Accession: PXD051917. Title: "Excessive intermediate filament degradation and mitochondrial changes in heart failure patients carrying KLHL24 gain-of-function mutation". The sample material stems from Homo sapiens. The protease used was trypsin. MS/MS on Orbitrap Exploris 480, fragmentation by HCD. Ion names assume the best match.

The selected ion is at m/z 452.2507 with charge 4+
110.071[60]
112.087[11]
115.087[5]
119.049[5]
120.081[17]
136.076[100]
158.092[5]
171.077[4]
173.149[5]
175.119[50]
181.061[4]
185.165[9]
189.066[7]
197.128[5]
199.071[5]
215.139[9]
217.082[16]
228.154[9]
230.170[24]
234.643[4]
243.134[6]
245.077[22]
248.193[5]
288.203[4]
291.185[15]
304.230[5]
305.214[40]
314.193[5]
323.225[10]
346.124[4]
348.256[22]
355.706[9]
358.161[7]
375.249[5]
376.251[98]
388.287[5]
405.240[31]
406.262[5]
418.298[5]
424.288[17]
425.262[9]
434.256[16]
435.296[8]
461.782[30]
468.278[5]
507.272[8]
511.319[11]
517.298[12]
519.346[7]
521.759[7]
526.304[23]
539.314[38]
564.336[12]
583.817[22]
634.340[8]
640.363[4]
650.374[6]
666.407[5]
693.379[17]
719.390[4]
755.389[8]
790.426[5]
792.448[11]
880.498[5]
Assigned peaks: 175.119 is y1 +R; 468.278 is y3 +HR; 234.643 is y3^2+; 291.185 is y4^2+ +L; 355.706 is y5^2+ +E; 405.240 is y6^2+ +V; 461.782 is y7^2+ +L; 526.304 is y8^2+ +E; 583.817 is y9^2+ +D; 634.340 is y10^2+ +T; 376.251 is b1 +(+304.21)-A; 539.314 is b2 +Y; 640.363 is b3 +T; 755.389 is b4 +D; 158.092 is y1-NH3; 314.193 is y2-NH3; 564.336 is y4-NH3; 693.379 is y5-NH3; 792.448 is y6-NH3; 517.298 is y8-H2O^2+; 348.256 is a1; 511.319 is a2; 199.071 is internal TD-H2O; 215.139 is internal EL-CO; 217.082 is internal TD; 243.134 is internal EL; 245.077 is internal DE; 346.124 is internal TDE; 358.161 is internal DEL; 110.071 is H immonium; 112.087 is R-NH3 immonium; 136.076 is Y immonium; 305.214 is cleaved tag
Interpretation: (+304.21)-AYTDELVELHRR
Certainty: 0.99
Matched intensity: 75%
Bonds covered: 10 of 11
From protein: Protein ENL (MLLT1, Q03111)
Position in protein: 494-505
Stretches of unproven order: H10-R11